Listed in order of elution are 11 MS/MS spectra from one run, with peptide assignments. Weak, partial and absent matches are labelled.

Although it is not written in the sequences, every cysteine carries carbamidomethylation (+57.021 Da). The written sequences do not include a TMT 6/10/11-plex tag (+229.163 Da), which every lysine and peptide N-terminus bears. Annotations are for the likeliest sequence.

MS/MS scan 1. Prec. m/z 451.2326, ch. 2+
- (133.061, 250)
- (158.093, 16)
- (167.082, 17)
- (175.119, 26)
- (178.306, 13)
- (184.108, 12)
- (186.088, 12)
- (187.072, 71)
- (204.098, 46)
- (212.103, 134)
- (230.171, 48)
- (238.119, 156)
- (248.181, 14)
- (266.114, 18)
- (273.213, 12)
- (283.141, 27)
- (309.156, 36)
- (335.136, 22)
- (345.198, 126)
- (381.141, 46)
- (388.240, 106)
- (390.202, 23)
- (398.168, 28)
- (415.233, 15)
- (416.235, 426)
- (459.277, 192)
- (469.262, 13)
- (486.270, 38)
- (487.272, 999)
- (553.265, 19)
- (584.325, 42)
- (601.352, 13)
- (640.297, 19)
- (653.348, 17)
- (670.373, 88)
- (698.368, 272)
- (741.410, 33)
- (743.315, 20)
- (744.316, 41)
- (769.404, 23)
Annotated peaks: 133.061 [y1+] | 184.108 [int(PN-CO)] | 186.088 [y2-H2O+] | 187.072 [y2-NH3+] | 204.098 [y2+] | 212.103 [int(PN)] | 230.171 [cleaved tag] | 283.141 [int(APN)] | 345.198 [b1+] | 388.240 [a2+] | 398.168 [y4-NH3+] | 416.235 [b2+] | 459.277 [a3+] | 469.262 [b3-H2O+] | 487.272 [b3+] | 584.325 [b4+] | 670.373 [a5+] | 698.368 [b5+] | 741.410 [a6+] | 769.404 [b6+]
Shortlist:
1) DAAPNAN (0.99)

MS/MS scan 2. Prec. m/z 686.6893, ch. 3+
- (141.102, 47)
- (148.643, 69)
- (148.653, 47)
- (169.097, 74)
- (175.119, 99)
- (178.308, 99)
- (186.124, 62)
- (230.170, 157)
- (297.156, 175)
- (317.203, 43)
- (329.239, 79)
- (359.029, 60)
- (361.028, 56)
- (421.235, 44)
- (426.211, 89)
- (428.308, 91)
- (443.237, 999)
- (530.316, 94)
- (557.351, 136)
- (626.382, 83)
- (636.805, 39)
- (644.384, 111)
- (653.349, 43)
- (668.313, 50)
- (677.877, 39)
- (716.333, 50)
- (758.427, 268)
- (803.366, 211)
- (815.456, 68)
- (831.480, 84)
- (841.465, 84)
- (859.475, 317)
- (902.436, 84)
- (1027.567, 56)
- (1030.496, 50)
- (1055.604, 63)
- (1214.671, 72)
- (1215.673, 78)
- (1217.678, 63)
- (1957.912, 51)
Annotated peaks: 141.102 [int(PA-CO)] | 169.097 [int(PA)] | 175.119 [y1+] | 230.170 [cleaved tag] | 297.156 [int(PAQ)] | 329.239 [b1+] | 426.211 [y4-NH3+] | 428.308 [b2+] | 443.237 [y4+] | 557.351 [b3+] | 644.384 [b4+] | 716.333 [y7+] | 758.427 [b5+] | 803.366 [y8+] | 831.480 [a6+] | 841.465 [b6-H2O+] | 859.475 [b6+] | 902.436 [y9+] | 1027.567 [b8+] | 1030.496 [y10+]
Shortlist:
1) VVESNTPAQVSGTDPGNR via the M+1 peak (0.99)

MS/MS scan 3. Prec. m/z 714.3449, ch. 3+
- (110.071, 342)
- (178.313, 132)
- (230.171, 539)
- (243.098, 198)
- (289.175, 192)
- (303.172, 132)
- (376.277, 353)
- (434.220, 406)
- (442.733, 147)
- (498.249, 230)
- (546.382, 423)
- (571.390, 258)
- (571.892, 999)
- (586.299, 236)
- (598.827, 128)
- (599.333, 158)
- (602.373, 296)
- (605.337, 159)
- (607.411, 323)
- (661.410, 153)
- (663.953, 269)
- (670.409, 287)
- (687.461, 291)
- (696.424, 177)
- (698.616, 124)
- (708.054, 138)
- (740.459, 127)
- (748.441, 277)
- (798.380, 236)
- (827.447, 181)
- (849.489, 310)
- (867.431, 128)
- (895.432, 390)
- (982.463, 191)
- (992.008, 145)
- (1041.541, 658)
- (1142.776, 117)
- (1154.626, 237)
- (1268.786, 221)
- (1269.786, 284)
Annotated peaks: 110.071 [Imm-H] | 230.171 [cleaved tag] | 303.172 [b3++] | 434.220 [b5++] | 498.249 [b6++] | 586.299 [y4+] | 605.337 [b3+] | 798.380 [y6+] | 867.431 [b5+] | 895.432 [y7+] | 982.463 [y8+]
Shortlist:
1) HTHFDQYSPPDFYTR via the M+1 peak (0.99)

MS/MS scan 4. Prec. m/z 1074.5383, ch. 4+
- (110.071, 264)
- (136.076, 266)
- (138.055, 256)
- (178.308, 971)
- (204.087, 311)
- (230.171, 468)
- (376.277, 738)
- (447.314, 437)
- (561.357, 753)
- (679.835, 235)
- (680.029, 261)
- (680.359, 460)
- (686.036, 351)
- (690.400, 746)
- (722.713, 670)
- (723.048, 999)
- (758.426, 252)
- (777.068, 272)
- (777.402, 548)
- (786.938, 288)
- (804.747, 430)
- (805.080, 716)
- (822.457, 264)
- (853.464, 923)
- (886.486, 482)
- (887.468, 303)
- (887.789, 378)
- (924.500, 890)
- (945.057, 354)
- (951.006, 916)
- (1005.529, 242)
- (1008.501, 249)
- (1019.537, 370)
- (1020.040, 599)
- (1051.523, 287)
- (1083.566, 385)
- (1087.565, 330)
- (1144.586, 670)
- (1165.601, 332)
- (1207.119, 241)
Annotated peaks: 110.071 [Imm-H] | 136.076 [Imm-Y] | 230.171 [cleaved tag] | 376.277 [y1+] | 447.314 [y2+] | 561.357 [y3+] | 680.029 [b14+++] | 680.359 [b14+++ isotope] | 690.400 [y4+] | 722.713 [b15+++] | 723.048 [b15+++ isotope] | 758.426 [b9++] | 777.068 [b16+++] | 777.402 [b16+++ isotope] | 786.938 [b10++] | 822.457 [b11++] | 853.464 [y5+] | 886.486 [b12++] | 924.500 [y6+] | 951.006 [b13++] | 1019.537 [b14++] | 1020.040 [b14++ isotope] | 1083.566 [b15++] | 1087.565 [y7+] | 1144.586 [y8+] | 1207.119 [b17-NH3++]
Shortlist:
1) EVLKQENSEGAQEHQYTFTQSEQGYAYENAK via the M+1 peak (0.98)

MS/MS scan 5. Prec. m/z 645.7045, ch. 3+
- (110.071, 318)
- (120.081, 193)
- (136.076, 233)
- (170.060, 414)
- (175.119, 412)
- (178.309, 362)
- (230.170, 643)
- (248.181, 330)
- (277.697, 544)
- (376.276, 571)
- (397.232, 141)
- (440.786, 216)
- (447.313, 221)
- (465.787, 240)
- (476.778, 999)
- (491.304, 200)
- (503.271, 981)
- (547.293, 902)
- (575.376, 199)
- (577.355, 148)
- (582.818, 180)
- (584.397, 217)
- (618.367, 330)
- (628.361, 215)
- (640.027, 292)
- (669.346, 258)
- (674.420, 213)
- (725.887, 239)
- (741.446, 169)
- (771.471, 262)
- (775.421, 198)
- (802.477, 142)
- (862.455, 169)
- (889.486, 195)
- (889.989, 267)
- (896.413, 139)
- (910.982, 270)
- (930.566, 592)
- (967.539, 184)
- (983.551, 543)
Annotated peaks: 175.119 [y1+] | 230.170 [cleaved tag] | 476.778 [b4++] | 582.818 [b6++] | 640.027 [precursor-NH3+++] | 771.471 [y6+] | 983.551 [y8+]
Shortlist:
1) KVEDPDLLEQIR plus a sodium ion in place of a proton (+21.982 Da), site not determined (0.35)

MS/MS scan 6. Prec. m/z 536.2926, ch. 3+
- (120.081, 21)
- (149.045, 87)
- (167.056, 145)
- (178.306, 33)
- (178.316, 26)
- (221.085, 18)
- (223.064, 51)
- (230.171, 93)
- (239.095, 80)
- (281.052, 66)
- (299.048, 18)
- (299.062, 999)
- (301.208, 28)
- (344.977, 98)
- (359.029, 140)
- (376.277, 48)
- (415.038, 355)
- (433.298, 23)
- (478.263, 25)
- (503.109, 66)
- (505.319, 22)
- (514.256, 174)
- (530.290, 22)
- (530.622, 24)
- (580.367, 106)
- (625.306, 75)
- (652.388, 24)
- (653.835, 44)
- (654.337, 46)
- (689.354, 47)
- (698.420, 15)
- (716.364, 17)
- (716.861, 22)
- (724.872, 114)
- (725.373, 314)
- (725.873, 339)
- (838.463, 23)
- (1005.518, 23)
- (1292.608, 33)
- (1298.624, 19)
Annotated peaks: 120.081 [Imm-F] | 230.171 [cleaved tag] | 301.208 [b1+] | 376.277 [y1+] | 433.298 [y2+] | 530.290 [precursor-H2O+++] | 530.622 [precursor-NH3+++] | 580.367 [y3+] | 653.835 [y10++] | 654.337 [y10++ isotope]
Shortlist:
1) AFGGQSLDFGK plus a sodium ion in place of a proton (+21.982 Da), site not determined (0.40)

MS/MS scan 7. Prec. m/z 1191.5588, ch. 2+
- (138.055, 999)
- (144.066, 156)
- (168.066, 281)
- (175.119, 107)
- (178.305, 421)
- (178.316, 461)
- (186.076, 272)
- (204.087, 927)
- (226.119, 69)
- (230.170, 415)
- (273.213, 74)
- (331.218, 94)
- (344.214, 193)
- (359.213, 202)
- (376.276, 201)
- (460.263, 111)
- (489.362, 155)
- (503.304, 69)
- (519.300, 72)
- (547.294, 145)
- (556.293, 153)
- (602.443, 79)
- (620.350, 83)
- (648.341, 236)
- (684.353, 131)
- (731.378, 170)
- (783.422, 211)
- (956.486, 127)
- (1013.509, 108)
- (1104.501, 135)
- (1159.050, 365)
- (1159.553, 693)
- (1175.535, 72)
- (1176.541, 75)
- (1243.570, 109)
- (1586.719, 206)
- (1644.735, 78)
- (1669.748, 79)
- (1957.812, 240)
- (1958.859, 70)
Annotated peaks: 175.119 [y1+] | 230.170 [cleaved tag] | 331.218 [a1+] | 359.213 [b1+] | 460.263 [b2+] | 519.300 [a3+] | 547.294 [b3+] | 620.350 [a4+] | 648.341 [b4+] | 731.378 [b5-CH4SO+] | 956.486 [b7-CH4SO+] | 1104.501 [y8+] | 1159.050 [precursor-CH4SO++] | 1159.553 [precursor-CH4SO++ isotope] | 1175.535 [y9+] | 1176.541 [y9+ isotope] | 1586.719 [y12+]
Shortlist:
1) ETSTM[+15.9949]PQWAGSCWYYLR via the M+1 peak (0.90)

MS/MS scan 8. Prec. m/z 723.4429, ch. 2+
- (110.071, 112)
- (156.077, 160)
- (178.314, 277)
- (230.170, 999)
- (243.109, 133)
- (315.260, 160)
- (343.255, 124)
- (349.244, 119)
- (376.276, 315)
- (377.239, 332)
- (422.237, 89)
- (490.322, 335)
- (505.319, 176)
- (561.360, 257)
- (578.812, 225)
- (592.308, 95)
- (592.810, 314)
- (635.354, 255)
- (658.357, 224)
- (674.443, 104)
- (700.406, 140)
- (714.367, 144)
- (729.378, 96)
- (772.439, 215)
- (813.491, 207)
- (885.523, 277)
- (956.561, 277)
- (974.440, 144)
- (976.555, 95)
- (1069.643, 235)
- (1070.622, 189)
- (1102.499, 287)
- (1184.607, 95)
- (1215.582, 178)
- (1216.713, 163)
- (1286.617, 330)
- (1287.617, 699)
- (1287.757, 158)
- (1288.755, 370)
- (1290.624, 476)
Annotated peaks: 230.170 [cleaved tag] | 349.244 [a1+] | 376.276 [y1+] | 377.239 [b1+] | 490.322 [b2+] | 505.319 [y2+] | 561.360 [b3+] | 674.443 [b4+] | 772.439 [y5+] | 885.523 [y6+] | 956.561 [y7+] | 1069.643 [y8+]
Shortlist:
1) FLAID[-18.0106]AVEK (0.85)

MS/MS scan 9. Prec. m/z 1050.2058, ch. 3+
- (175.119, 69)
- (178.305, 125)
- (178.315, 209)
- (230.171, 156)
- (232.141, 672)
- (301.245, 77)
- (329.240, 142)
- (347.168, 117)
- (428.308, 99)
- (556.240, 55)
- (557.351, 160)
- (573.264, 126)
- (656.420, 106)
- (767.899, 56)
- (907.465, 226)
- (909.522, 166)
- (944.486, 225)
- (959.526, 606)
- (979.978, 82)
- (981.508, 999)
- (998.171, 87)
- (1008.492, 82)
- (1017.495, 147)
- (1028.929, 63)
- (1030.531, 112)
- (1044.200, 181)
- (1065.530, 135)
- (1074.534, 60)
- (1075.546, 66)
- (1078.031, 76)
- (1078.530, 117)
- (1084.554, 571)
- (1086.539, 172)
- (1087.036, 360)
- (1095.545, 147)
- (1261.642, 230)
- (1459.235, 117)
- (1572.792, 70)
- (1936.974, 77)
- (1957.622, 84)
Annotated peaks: 175.119 [y1+] | 230.171 [cleaved tag] | 232.141 [y2+] | 301.245 [a1+] | 329.240 [b1+] | 347.168 [y3+] | 428.308 [b2+] | 556.240 [y5-NH3+] | 557.351 [b3+] | 573.264 [y5+] | 656.420 [b4+] | 944.486 [b16++] | 981.508 [b7+] | 1044.200 [precursor-H2O+++] | 1075.546 [y20-H2O++] | 1084.554 [y20++] | 1261.642 [y11+] | 1459.235 [b25++] | 1572.792 [y14+]
Shortlist:
1) VVEVSTDPSAPSRPVDELFSVIPEDGR plus a sodium ion in place of a proton (+21.982 Da), site not determined (0.40)

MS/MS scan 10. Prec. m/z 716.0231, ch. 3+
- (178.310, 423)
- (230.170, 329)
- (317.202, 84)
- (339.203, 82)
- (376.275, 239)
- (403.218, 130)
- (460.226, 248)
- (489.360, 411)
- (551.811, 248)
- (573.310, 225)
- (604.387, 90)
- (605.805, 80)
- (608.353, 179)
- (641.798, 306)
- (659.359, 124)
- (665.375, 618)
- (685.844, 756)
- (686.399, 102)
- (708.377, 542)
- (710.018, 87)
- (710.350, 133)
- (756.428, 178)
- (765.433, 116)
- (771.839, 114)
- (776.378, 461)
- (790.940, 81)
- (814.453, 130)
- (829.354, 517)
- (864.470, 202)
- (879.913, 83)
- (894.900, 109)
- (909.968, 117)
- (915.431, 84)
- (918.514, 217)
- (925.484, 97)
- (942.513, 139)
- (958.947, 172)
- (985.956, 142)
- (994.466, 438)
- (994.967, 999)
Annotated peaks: 230.170 [cleaved tag] | 317.202 [b1+] | 376.275 [y1+] | 489.360 [y2+] | 604.387 [y3+] | 605.805 [y8-H2O++] | 685.844 [y10++] | 710.018 [precursor-H2O+++] | 710.350 [precursor-NH3+++] | 776.378 [b5+] | 864.470 [y5+] | 879.913 [y13++] | 915.431 [y14++]
Shortlist:
1) SASWDAAVQDMEDLK with a sodium ion in place of a proton (+21.982 Da) (unlocalised) (0.90)

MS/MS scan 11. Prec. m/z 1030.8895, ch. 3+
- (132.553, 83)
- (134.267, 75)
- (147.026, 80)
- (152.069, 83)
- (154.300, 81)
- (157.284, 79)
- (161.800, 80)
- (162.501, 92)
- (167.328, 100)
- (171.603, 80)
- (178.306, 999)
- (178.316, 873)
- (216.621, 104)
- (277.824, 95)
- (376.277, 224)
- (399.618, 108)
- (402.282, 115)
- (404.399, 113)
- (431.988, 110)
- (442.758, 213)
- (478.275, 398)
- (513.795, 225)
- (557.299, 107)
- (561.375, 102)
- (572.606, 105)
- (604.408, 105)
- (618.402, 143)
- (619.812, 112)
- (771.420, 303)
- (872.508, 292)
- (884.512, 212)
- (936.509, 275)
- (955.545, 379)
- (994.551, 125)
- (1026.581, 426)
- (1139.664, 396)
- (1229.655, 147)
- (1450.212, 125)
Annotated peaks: 376.277 [y1+] | 618.402 [y3+] | 771.420 [b5+] | 872.508 [y6-CH4SO+] | 884.512 [b6+] | 936.509 [y6+] | 955.545 [b7+] | 1026.581 [b8+] | 1139.664 [b9+] | 1229.655 [y9-CH4SO+]
Shortlist:
1) ANLQDLAALTGGEVITDELGM[+15.9949]NLEK via the M+1 peak (0.90)

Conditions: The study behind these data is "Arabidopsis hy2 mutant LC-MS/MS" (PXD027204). The sample under study is from Arabidopsis thaliana. The study asks how the phytochromobilin synthase gene HY2 takes part in the salt stress response of Arabidopsis. Seedlings of wild type (Col-4) and the hy2 mutant were treated with 200 mM NaCl or water (mock) for 5 h. Proteins were compared by TMT6-labelled quantitative proteomics with peptide pre-fractionation. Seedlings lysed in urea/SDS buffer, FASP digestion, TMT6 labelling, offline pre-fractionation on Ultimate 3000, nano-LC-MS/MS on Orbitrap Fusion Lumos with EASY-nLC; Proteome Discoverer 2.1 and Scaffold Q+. Sample details: strain: Col-4; material: seedlings; genotype: wild type; medium: half-strength Murashige and Skoog, 1% sucrose, agar; fraction: 5. enzyme=trypsin. Instrument = Orbitrap Fusion Lumos; fragmentation = HCD.